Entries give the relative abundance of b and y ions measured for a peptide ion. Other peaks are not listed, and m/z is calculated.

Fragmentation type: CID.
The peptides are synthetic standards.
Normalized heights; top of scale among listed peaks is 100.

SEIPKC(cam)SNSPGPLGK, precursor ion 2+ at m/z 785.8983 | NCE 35
414.271 1 "y4"; 471.293 1 "y5"; 550.756 2 "b10(2+)"; 568.345 9 "y6"; 572.793 5 "y11(2+)"; 621.319 100 "y12(2+)"; 655.377 3 "y7"; 677.861 26 "y13(2+)";
715.344 2 "b6"; 769.420 2 "y8"; 856.452 7 "y9"; 1003.451 2 "b9"; 1016.483 17 "y10"; 1144.578 3 "y11"; 1241.631 18 "y12"; 1367.662 2 "b13"

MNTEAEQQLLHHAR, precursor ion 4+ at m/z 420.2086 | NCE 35
175.119 1 "y1"; 192.111 1 "y3(2+)"; 246.156 11 "y2"; 249.486 2 "y6(3+)"; 260.641 9 "y4(2+)"; 292.172 3 "y7(3+)"; 317.183 22 "y5(2+)"; 334.858 20 "y8(3+)";
347.138 3 "b3"; 373.725 32 "y6(2+)"; 377.872 6 "y9(3+)"; 383.215 5 "y3"; 401.551 23 "y10(3+)"; 437.754 33 "y7(2+)"; 444.565 2 "y11(3+)"; 476.181 16 "b4";
478.226 78 "b12(3+)"; 501.783 84 "y8(2+)"; 516.262 100 "y13(3+)"; 520.274 4 "y4"; 547.218 18 "b5"; 566.305 21 "y9(2+)"; 601.823 29 "y10(2+)"; 633.358 1 "y5";
666.344 18 "y11(2+)"; 676.261 8 "b6"; 716.836 1 "b12(2+)"

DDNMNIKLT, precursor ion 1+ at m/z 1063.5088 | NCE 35
345.104 2 "b3"; 361.245 6 "y3"; 474.329 3 "y4"; 476.145 3 "b4"; 588.372 5 "y5"; 590.188 8 "b5"; 703.272 46 "b6"; 719.412 1 "y6";
831.367 6 "b7"; 833.455 17 "y7"; 944.451 100 "b8"; 948.482 12 "y8"

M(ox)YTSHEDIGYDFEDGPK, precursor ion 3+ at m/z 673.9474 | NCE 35
301.187 9 "y3"; 311.106 7 "b2"; 318.626 11 "b5(2+)"; 346.666 4 "y6(2+)"; 404.180 4 "y7(2+)"; 412.154 4 "b3"; 416.214 7 "y4"; 440.661 17 "b7(2+)";
485.711 17 "y8(2+)"; 497.203 15 "b8(2+)"; 499.186 15 "b4"; 514.222 13 "y9(2+)"; 525.714 22 "b9(2+)"; 545.257 20 "y5"; 570.764 7 "y10(2+)"; 607.245 43 "b10(2+)";
628.278 6 "y11(2+)"; 636.245 6 "b5"; 664.759 59 "b11(2+)"; 692.325 48 "y6"; 738.293 7 "b12(2+)"; 761.328 2 "y13(2+)"; 765.287 6 "b6"; 802.814 4 "b13(2+)";
804.844 9 "y14(2+)"; 807.352 100 "y7"; 855.368 35 "y15(2+)"; 860.328 7 "b14(2+)"; 880.314 28 "b7"; 888.838 2 "b15(2+)"; 937.365 9 "b16(2+)"; 970.415 31 "y8";
993.398 33 "b8"; 1027.437 59 "y9"; 1050.420 35 "b9"; 1140.521 6 "y10"; 1213.483 4 "b10"

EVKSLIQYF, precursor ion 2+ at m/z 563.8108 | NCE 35
166.086 13 "y1"; 229.118 3 "b2"; 329.150 100 "y2"; 357.213 3 "b3"; 399.740 3 "b7(2+)"; 444.245 1 "b4"; 449.755 5 "y7(2+)"; 457.208 61 "y3";
481.271 30 "b8(2+)"; 557.329 3 "b5"; 570.292 8 "y4"; 670.413 25 "b6"; 683.376 2 "y5"; 770.408 12 "y6"; 798.472 47 "b7"; 898.503 13 "y7";
961.535 20 "b8"

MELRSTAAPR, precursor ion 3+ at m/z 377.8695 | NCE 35
261.090 12 "b2"; 272.172 3 "y2"; 343.209 5 "y3"; 359.681 5 "b6(2+)"; 395.200 1 "b7(2+)"; 414.246 7 "y4"; 436.259 95 "y8(2+)"; 500.780 100 "y9(2+)"

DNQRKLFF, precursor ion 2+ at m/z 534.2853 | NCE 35
166.086 4 "y1"; 230.077 3 "b2"; 313.155 27 "y2"; 355.721 3 "y5(2+)"; 378.212 12 "b6(2+)"; 419.750 6 "y6(2+)"; 426.239 2 "y3"; 451.746 55 "b7(2+)";
476.772 100 "y7(2+)"; 514.237 5 "b4"; 554.334 2 "y4"; 642.332 15 "b5"; 710.435 4 "y5"; 755.416 28 "b6"; 838.493 2 "y6"; 902.484 2 "b7"

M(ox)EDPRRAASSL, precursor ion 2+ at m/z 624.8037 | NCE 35
392.112 1 "b3"; 429.251 100 "y8(2+)"; 486.765 4 "y9(2+)"; 559.256 1 "b10(2+)"; 604.341 2 "y6"; 857.495 2 "y8"

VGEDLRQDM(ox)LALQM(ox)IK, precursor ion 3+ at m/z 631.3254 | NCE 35
260.197 4 "y2"; 286.140 4 "b3"; 324.691 7 "y5(2+)"; 335.680 1 "b6(2+)"; 360.210 4 "y6(2+)"; 401.167 13 "b4"; 407.232 9 "y3"; 416.752 3 "y7(2+)";
457.222 11 "b8(2+)"; 490.269 6 "y8(2+)"; 514.251 6 "b5"; 530.740 29 "b9(2+)"; 535.291 44 "y4"; 587.282 70 "b10(2+)"; 622.801 74 "b11(2+)"; 648.375 85 "y5";
670.352 12 "b6"; 679.343 19 "b12(2+)"; 689.863 27 "y11(2+)"; 719.412 61 "y6"; 743.372 5 "b13(2+)"; 746.405 34 "y12(2+)"; 798.410 7 "b7"; 803.918 46 "y13(2+)";
816.890 10 "b14(2+)"; 832.496 27 "y7"; 868.440 70 "y14(2+)"; 873.432 24 "b15(2+)"; 896.950 100 "y15(2+)"; 913.437 8 "b8"; 979.531 7 "y8"; 1060.473 7 "b9";
1094.558 2 "y9"; 1173.557 2 "b10"; 1244.594 2 "b11"

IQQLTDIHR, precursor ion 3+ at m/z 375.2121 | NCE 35
156.593 6 "y2(2+)"; 175.119 35 "y1"; 213.135 76 "y3(2+)"; 242.150 76 "b2"; 270.648 12 "y4(2+)"; 312.178 35 "y2"; 321.172 21 "y5(2+)"; 425.262 18 "y3";
441.743 100 "y7(2+)"; 483.293 12 "b4"; 505.773 38 "y8(2+)"; 540.289 26 "y4"; 641.337 18 "y5"; 699.367 18 "b6"

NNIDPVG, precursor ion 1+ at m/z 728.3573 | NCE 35
229.093 10 "b2"; 272.160 43 "y3"; 342.177 22 "b3"; 387.187 46 "y4"; 457.204 98 "b4"; 500.271 9 "y5"; 554.257 8 "b5"; 614.314 4 "y6";
653.325 100 "b6"

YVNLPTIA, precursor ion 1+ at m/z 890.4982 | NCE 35
377.182 10 "b3"; 401.239 45 "y4"; 490.266 16 "b4"; 514.324 6 "y5"; 587.319 2 "b5"; 628.366 7 "y6"; 688.366 14 "b6"; 801.451 100 "b7"

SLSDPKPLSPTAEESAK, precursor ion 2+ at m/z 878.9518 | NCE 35
305.182 2 "y3"; 403.182 1 "b4"; 434.225 2 "y4"; 563.267 2 "y5"; 565.290 12 "y11(2+)"; 628.330 2 "b6"; 629.338 4 "y12(2+)"; 634.304 1 "y6";
677.864 62 "y13(2+)"; 735.352 2 "y7"; 778.894 2 "y15(2+)"; 832.405 17 "y8"; 838.467 3 "b8"; 919.437 15 "y9"; 925.499 3 "b9"; 1032.521 3 "y10";
1123.599 1 "b11"; 1129.573 100 "y11"; 1194.636 2 "b12"; 1257.668 2 "y12"; 1323.679 3 "b13"; 1354.721 10 "y13"; 1452.722 2 "b14"; 1610.791 2 "b16"